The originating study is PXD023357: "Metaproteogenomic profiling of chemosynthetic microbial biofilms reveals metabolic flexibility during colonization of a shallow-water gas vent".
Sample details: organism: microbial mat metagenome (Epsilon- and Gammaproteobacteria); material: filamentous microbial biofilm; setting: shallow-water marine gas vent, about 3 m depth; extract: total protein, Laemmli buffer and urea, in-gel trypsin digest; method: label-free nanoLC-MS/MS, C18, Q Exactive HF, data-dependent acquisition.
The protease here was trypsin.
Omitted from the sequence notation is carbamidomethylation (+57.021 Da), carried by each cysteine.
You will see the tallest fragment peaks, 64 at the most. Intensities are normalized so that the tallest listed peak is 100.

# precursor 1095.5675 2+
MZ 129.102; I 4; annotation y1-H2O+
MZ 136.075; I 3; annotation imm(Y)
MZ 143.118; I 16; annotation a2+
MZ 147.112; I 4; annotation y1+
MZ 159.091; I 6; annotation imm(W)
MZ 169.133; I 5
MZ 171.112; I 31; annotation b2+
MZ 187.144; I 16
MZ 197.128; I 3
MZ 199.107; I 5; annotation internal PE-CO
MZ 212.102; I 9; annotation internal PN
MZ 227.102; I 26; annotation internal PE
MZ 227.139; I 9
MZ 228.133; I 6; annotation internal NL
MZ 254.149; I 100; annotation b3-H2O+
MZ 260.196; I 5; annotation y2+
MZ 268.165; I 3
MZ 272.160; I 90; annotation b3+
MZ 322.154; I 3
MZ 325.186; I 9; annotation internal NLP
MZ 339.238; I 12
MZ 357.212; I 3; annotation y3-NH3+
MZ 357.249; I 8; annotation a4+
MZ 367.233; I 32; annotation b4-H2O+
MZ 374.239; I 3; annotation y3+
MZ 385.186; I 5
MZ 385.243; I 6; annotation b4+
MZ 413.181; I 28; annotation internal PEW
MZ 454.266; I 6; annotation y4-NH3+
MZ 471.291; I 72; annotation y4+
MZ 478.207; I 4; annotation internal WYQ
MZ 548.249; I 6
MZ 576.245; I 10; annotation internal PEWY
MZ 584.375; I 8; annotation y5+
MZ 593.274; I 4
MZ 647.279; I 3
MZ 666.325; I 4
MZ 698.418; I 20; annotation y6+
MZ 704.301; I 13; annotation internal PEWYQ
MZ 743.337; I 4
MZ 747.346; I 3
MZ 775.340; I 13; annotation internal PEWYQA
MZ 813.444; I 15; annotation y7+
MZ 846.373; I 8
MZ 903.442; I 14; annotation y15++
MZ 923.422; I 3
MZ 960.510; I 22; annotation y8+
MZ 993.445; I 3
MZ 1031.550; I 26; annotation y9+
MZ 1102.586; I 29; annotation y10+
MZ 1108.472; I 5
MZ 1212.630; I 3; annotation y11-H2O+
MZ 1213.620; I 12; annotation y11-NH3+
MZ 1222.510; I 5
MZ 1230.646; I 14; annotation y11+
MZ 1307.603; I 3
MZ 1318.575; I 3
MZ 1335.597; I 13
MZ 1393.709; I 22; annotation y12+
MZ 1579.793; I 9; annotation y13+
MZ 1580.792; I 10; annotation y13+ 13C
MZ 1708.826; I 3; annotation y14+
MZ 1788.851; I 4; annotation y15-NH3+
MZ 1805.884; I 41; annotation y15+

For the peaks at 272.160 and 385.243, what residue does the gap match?
Taking the difference yields 113.083, in agreement with leucine or isoleucine (L/I), residue mass 113.084.

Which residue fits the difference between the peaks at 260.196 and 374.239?
Subtraction gives 114.043, which matches the residue mass of asparagine (N) (114.043).

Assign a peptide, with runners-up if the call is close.
1. AVTIPEWYQAAFDNLPNLK (confidence 99%)

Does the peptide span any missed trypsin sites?
No missed cleavages.

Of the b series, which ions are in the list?
b2, b3 and b4.